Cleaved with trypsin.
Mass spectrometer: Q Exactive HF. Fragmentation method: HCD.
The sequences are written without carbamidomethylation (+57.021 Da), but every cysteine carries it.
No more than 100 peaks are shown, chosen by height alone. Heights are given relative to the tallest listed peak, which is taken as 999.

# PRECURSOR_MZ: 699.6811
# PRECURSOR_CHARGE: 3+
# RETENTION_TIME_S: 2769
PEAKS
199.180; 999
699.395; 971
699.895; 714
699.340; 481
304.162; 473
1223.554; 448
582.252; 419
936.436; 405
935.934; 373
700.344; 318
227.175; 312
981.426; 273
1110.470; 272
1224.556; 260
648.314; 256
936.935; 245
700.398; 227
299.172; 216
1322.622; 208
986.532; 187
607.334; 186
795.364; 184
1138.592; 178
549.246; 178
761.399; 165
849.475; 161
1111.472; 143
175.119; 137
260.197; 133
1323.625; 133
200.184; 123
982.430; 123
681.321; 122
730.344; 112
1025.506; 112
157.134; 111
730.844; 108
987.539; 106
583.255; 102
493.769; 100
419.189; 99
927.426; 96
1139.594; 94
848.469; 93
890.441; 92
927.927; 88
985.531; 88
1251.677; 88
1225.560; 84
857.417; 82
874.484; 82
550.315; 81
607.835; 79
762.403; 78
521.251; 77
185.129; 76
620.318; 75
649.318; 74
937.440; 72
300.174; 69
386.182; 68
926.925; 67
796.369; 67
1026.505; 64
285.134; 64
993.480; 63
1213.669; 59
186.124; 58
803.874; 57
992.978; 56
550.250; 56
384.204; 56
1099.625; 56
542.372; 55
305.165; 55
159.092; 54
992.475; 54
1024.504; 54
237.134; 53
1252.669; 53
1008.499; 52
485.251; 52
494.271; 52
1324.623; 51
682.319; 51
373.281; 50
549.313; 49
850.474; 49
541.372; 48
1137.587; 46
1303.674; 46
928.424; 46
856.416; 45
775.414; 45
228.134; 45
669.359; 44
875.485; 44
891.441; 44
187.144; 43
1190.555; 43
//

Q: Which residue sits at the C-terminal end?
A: R, arginine.

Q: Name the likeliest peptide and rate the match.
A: IIYTFHVIEGENVYDER (0.99)

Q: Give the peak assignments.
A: y1 175.119 | a2 199.180 | a2 iso1 200.184 | b2 227.175 | int(HV) 237.134 | int(FH) 285.134 | y2 304.162 | y2 iso1 305.165 | int(FHV) 384.204 | int(TFH) 386.182 | y3 419.189 | int(TFHV) 485.251 | int(YTFH) 549.246 | int(YTFH) iso1 550.250 | y4 582.252 | y4 iso1 583.255 | y5 681.321 | y5 iso1 682.319 | y12^2 730.344 | y12^2 iso1 730.844 | b6 775.414 | y6 795.364 | y6 iso1 796.369 | y13^2 803.874 | b7 874.484 | b7 iso1 875.485 | y15-H2O^2 926.925 | y15-NH3^2 927.426 | y15-NH3^2 iso1 927.927 | y15-NH3^2 iso2 928.424 | y15^2 935.934 | y15^2 iso1 936.436 | y15^2 iso2 936.935 | y15^2 iso3 937.440 | y8 981.426 | y8 iso1 982.430 | y16^2 992.475 | y16^2 iso1 992.978 | y16^2 iso2 993.480 | y9 1110.470 | y9 iso1 1111.472 | y10 1223.554 | y10 iso1 1224.556 | y10 iso2 1225.560 | y11 1322.622 | y11 iso1 1323.625 | y11 iso2 1324.623

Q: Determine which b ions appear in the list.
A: b2, b6 and b7.

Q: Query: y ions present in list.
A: y1, y2, y3, y4, y5, y6, y8, y9, y10, y11, y12, y13, y15 and y16.

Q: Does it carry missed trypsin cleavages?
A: No.

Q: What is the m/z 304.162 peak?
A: m/z 304.162 is identified as y2, representing the last 2 residues (ER), charge 1+.